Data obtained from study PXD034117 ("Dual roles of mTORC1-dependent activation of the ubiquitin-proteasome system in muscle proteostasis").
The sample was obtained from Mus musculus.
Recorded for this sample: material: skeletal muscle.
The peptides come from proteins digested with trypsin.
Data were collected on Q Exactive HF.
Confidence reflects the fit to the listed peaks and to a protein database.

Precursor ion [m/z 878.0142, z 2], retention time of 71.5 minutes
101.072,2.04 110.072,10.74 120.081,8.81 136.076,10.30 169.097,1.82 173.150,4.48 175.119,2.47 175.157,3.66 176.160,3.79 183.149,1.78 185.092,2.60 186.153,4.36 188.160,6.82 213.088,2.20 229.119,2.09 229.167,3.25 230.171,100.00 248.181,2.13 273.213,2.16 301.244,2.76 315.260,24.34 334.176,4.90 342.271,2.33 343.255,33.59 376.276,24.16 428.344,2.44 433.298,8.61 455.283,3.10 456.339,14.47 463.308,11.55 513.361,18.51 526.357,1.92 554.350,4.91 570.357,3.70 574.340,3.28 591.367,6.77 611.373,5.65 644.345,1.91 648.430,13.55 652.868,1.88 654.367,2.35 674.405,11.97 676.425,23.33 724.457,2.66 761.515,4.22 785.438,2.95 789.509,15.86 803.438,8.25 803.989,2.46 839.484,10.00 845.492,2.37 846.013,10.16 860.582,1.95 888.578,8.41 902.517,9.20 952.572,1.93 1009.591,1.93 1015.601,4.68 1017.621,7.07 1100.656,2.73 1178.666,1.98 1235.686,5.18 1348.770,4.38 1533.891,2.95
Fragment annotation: 376.276: y1 | 463.308: y2 | 591.367: y3 | 343.255: b1 | 456.339: b2 | 513.361: b3 | 676.425: b4 | 789.509: b5 | 888.578: b6 | 1017.621: b7 | 574.340: y3-NH3 | 674.405: y4-CH4SO | 902.517: y6-CH4SO | 1015.601: y7-CH4SO | 1178.666: y8-CH4SO | 1235.686: y9-CH4SO | 1348.770: y10-CH4SO | 1100.656: b8-CH4SO | 315.260: a1 | 428.344: a2 | 648.430: a4 | 761.515: a5 | 860.582: a6 | 846.013: p-CH4SO²⁺ | 334.176: LGY internal | 101.072: imm. Q | 136.076: imm. Y | 230.171: tag ion
Peptide call: (tmt)-ILGYIVEM(ox)QSK(tmt) 99%
Mods: a TMT 6/10/11-plex tag on the N-terminus, oxidation on M8 and a TMT 6/10/11-plex tag on K11
Chemical formula: C74[13C]8H137N15[15N]2O22S
Theoretical neutral mass: 1754.0054 Da
Precursor error: +4.8 ppm
Intensity explained: 73%
Bond coverage: 10 of 10
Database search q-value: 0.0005
Protein match: Titin (Ttn, A2ASS6)
Protein positions: 23869-23879
Species: Mus musculus